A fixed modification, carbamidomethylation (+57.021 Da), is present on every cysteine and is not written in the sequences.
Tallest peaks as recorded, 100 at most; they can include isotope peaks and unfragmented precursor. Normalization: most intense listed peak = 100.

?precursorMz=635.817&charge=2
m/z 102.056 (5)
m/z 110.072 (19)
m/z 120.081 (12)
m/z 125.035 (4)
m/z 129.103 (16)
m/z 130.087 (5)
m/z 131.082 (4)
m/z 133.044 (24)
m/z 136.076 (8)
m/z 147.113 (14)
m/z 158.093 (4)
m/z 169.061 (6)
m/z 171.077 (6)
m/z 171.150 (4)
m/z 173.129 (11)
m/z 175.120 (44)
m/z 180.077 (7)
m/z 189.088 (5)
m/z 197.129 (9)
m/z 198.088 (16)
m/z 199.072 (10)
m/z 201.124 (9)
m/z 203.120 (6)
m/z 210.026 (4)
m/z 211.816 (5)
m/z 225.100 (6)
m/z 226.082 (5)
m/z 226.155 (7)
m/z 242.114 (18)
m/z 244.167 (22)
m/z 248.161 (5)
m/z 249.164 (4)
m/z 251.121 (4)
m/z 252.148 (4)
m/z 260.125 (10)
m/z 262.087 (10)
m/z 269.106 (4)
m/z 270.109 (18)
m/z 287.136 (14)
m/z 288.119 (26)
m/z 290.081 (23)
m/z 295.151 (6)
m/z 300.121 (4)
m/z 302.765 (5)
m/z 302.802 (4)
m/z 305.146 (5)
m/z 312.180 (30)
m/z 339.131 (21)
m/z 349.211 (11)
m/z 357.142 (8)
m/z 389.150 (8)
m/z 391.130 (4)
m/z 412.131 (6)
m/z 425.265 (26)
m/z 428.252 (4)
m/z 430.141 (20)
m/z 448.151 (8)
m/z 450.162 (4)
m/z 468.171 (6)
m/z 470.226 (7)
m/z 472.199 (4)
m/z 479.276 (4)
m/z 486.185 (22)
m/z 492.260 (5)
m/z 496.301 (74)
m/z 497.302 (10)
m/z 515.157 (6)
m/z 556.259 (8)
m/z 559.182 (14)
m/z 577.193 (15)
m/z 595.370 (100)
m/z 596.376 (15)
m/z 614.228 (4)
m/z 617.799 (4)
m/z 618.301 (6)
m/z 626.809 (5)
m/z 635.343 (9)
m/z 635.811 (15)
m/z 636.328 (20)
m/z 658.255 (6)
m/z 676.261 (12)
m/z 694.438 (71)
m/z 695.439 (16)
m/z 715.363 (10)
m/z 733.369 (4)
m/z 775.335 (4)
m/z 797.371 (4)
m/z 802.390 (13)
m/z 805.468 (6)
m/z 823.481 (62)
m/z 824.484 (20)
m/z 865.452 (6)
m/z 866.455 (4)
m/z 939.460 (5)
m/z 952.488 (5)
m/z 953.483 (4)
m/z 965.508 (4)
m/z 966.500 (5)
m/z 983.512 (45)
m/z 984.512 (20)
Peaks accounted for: y1 +R 175.12 | y2 +H 312.18 | y3 +L 425.27 | y4 +A 496.30 | y5 +V 595.37 | y6 +V 694.44 | y7 +E 823.48 | y8 +C 983.51 | y8++ 492.26 | b3 +(+27.99)-TGT 288.12 | b4 +C 448.15 | b5 +E 577.19 | b6 +V 676.26 | b7 +V 775.34 | y1-NH3 158.09 | y2-NH3 295.15 | y4-NH3 479.28 | y7-H2O 805.47 | y8-H2O 965.51 | b2-H2O 169.06 | b3-H2O 270.11 | b4-H2O 430.14 | b5-H2O 559.18 | b6-H2O 658.26 | a1 102.06 | a3 260.13 | p-H2O++ 626.81 | internal-TC 262.09 | internal-CE 290.08 | internal-CEV 389.15 | internal-TCE 391.13 | immonium H 110.07 | immonium C(cam) 133.04 | y4 13C 497.30 | y5 13C 596.38 | y6 13C 695.44 | y7 13C 824.48 | y8 13C 984.51
Candidate peptides:
1) (+27.99)-TGTCEVVALHR | 0.90
Modified residues: formylation on the N-terminus
Formula: C52H87N17O18S
Explained intensity: 62%
Backbone bonds with an ion: 8 of 10
Neutral mass: 1269.619 Da

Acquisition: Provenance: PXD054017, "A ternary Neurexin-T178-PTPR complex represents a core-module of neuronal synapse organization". Organisms in this study: Mus musculus and Rattus norvegicus. Digestion: trypsin. The fragmentation method was HCD.